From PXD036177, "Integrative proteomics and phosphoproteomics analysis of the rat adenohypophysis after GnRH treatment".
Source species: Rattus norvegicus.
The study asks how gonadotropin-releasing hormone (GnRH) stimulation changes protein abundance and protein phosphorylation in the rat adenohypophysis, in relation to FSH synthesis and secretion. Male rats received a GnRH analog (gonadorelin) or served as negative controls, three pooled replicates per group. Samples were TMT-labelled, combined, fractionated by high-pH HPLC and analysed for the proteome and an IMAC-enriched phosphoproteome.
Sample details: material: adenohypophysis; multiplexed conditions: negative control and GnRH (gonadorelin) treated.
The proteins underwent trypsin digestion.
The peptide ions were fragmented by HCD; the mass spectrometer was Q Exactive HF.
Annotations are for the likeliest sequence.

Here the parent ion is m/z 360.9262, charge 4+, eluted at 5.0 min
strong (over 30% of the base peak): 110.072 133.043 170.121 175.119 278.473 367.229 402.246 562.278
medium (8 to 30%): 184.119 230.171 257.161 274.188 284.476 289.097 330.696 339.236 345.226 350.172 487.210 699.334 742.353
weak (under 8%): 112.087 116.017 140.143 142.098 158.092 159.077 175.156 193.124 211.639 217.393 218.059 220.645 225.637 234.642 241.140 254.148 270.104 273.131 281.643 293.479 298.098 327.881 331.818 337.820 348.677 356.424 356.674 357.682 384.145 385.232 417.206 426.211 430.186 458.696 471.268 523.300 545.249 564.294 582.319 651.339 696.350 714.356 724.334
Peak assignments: H immonium 110.072, y4 402.246, y5 562.278, C(cam) immonium 133.043, b1 367.229, y1 175.119, intact tag 230.171, b1^2 184.119, y9^2 487.210, y6^2 350.172, y3 345.226, y2 274.188, a1 339.236, y6 699.334, b5 742.353, int C[Carbamidomethyl]GA 289.097, y2-17 257.161, y1-17 158.092, y5-17 545.249, b4 582.319, b2-18^2 225.637, parent-18^4 356.424, a5 714.356, y5^2 281.643, b2^2 234.642, b5-18 724.334, b3-18^2 254.148, y8^2 458.696, parent-18^4+i 356.674, int TG 159.077, int C[Carbamidomethyl]H 298.098, int C[Carbamidomethyl]H-28 270.104, R-17 immonium 112.087, int GC[Carbamidomethyl] 218.059, y5-17^2 273.131, y7^2 430.186
First choice: [TMT6plex]-HTGGC[Carbamidomethyl]HC[Carbamidomethyl]GAVR
Match confidence: very high
Elemental formula: C54[13C]4H94N21[15N]O17S2 | Precursor mass error: +3.0 ppm | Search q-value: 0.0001 | Protein's organism: Rattus norvegicus | Order taken from the database: none